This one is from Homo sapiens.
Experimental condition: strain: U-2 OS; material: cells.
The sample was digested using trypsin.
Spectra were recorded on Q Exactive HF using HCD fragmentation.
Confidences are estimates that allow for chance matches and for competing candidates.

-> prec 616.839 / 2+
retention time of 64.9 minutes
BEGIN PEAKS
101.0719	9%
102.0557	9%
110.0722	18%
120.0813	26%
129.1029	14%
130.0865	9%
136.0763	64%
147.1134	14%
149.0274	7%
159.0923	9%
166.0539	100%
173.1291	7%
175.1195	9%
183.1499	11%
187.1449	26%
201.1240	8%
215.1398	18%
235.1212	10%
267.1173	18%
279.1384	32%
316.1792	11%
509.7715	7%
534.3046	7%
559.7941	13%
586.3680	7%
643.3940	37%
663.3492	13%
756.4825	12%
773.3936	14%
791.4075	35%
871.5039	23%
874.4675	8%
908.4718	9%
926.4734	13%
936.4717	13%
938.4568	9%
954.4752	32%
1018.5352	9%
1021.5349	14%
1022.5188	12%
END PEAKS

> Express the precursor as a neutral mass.
Evaluating 2 × (m/z − 1.00728) gives 1231.663 Da.

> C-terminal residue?
Arginine, symbol R.

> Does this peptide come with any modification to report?
Yes: oxidation on M3 and deamidation on N4.

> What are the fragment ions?
m/z 643.3940: y7
m/z 187.1449: a2
m/z 871.5039: y9
m/z 215.1398: b2
m/z 756.4825: y8
m/z 175.1195: y1
m/z 1018.5352: y10
m/z 509.7715: y10^2+
m/z 586.3680: y6

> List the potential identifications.
TLM(ox)N(deam)LGGLAVAR (prob. 0.99)

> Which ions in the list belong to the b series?
b2.